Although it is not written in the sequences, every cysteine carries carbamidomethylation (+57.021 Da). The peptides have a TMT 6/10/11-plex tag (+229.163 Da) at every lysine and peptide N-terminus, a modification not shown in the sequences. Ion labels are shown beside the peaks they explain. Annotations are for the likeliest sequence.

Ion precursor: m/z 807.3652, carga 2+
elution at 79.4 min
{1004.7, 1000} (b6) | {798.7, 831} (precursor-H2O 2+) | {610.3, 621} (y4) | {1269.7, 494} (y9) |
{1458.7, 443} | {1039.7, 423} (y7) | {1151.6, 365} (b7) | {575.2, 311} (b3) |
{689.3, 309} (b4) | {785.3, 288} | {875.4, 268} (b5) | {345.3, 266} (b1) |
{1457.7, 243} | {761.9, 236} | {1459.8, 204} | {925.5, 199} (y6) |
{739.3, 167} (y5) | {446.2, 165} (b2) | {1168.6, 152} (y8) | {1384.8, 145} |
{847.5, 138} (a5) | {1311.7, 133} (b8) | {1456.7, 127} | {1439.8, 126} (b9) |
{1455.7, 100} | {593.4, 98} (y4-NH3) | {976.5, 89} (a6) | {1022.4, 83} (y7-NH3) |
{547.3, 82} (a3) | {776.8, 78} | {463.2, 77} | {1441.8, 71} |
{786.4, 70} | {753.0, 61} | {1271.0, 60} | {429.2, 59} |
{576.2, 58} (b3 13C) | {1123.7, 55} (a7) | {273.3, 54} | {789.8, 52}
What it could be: {"DTENWEFCQR": "99%"}
Molecular formula: C66[13C]4H101N18[15N]O23S
Precursor error: +1.0 ppm
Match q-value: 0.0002
Species: Paratrimastix pyriformis
Neutral mass: 1612.716 Da
Order taken from the database: none

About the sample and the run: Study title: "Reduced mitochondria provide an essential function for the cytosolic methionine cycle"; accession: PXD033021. The sample analysed here came from Paratrimastix pyriformis. The sample: material: cells; tmt channels: differential centrifugation subcellular fractions (LOPIT). Protein digestion was performed with trypsin. The instrument in this experiment was Orbitrap Fusion; ions were fragmented by CID. Expect fragment mass errors of up to 0.5 m/z.